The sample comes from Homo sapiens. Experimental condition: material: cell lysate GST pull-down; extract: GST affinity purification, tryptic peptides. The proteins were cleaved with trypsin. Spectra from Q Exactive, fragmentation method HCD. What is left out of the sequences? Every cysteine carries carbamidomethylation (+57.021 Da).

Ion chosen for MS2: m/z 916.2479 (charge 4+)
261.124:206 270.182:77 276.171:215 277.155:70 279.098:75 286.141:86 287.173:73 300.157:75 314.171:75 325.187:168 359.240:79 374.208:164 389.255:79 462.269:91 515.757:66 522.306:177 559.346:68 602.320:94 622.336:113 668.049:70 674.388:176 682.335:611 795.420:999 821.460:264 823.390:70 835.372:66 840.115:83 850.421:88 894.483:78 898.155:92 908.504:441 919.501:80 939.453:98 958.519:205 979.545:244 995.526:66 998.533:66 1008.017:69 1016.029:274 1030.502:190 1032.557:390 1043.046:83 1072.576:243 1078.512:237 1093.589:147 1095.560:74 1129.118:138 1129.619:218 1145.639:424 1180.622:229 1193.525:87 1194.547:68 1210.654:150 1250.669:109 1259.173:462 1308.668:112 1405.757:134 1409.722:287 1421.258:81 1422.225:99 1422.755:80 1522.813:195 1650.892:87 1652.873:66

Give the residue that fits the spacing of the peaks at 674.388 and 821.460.
Gap of 147.072 observed, consistent with residue mass 147.068 for phenylalanine (F).

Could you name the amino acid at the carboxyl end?
The residue is arginine (R).

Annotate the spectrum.
y(6) 795.420, y(5) 682.335, y(22)++ 1259.173, y(7) 908.504, b(10) 1145.639, b(9) 1032.557, y(12) 1409.722, y(18)++ 1016.029, b(7) 821.460, y(8) 979.545, y(19)++ 1072.576, y(10) 1180.622, y(30)+++ 1129.619, b(2) 276.171, int. PY 261.124, y(17)++ 958.519, y(13) 1522.813, y(4) 522.306, b(6) 674.388, int. PNL 325.187, int. LPY 374.208, y(21)++ 1210.654, y(9) 1093.589, y(20)++ 1129.118, b(12) 1405.757, y(11) 1308.668, y(22)-NH3++ 1250.669, int. PYLID 602.320, y(14) 1650.892, int. GLD 286.141, y(25)++ 1421.258, y(3) 359.240, b(3) 389.255, y(15)++ 894.483, int. YL 277.155

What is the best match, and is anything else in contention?
FKLGLDFPNLPYLIDGAHKITQSNAILCYIAR (99%)

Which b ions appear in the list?
b2, b3, b6, b7, b9, b10 and b12.